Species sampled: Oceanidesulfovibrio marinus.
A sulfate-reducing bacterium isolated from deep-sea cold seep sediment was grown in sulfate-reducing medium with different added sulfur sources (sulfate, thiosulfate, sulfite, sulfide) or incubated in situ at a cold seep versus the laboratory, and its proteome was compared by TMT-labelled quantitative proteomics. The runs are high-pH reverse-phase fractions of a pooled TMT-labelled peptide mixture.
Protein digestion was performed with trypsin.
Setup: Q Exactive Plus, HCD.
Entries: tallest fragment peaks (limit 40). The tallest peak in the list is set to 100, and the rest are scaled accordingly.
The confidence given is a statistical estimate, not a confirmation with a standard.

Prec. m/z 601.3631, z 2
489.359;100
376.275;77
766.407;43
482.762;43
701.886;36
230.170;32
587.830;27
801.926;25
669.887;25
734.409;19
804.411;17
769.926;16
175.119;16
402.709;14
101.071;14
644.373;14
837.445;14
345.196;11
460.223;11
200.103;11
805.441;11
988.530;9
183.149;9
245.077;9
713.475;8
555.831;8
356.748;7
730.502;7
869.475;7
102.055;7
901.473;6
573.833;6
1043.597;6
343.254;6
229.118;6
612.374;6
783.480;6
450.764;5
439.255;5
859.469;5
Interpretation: (+229.16)-ITLPEIMR
Certainty: 90%
Competing matches: nothing close
Modifications: a TMT 6/10/11-plex tag on the N-terminus; Elemental formula: C51[13C]4H97N12[15N]O14S; Calculated mass: 1200.7103 Da; Share of listed intensity explained: 10%; Bonds covered: 3 of 7; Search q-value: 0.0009; Order taken from the database: T2-E5, I6-M7
Annotated peaks: 175.12 is y(1)+, 859.47 is y(7)+, 343.25 is b(1)+, 783.48 is b(5)+, 102.06 is immonium E, 230.17 is whole tag